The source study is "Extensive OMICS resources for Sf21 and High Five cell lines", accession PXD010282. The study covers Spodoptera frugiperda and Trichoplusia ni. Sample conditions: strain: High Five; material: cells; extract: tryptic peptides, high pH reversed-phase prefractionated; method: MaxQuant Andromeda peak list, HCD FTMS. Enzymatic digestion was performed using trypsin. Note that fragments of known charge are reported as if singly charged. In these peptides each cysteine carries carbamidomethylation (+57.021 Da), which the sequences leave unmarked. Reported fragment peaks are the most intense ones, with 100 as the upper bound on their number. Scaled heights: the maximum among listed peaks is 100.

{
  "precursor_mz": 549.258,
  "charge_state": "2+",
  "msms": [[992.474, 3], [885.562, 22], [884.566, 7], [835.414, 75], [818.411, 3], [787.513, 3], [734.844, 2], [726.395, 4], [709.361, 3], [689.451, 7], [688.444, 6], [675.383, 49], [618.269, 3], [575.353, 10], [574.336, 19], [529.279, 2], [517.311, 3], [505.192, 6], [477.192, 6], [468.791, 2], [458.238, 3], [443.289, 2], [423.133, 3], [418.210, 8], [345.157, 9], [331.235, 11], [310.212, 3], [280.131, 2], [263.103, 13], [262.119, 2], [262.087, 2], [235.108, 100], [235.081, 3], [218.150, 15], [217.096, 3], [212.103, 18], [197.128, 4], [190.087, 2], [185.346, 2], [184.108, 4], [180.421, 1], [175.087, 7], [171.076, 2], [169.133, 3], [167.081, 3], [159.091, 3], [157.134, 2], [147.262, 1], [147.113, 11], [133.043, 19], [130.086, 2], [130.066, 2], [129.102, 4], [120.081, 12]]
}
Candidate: DFCTGWLAK
Estimated confidence: 99%
Modifications: only the fixed ones
Chemical formula: C50H72N12O14S
Calculated mass: 1096.5012 Da
Share of listed intensity explained: 70%
Protein match: Tripeptidyl-peptidase 2 (LOC113501996, A0A7E5WG84)
Position in protein: 1108-1116
Species: Trichoplusia ni
Neutral mass: 1096.501 Da
Order not shown by the fragments: D1-F2
Explained peaks: 120.081 [immonium F], 129.102 [y1-H2O], 130.086 [y1-NH3], 133.043 [immonium C(cam)], 147.113 [y1], 159.091 [immonium W], 218.150 [y2], 235.108 [a2], 262.087 [CT internal], 263.103 [b2], 331.235 [y3], 345.157 [TGW internal], 418.210 [y7 2+], 423.133 [b3], 458.238 [TGWL internal], 517.311 [y4], 574.336 [y5], 675.383 [y6], 835.414 [y7]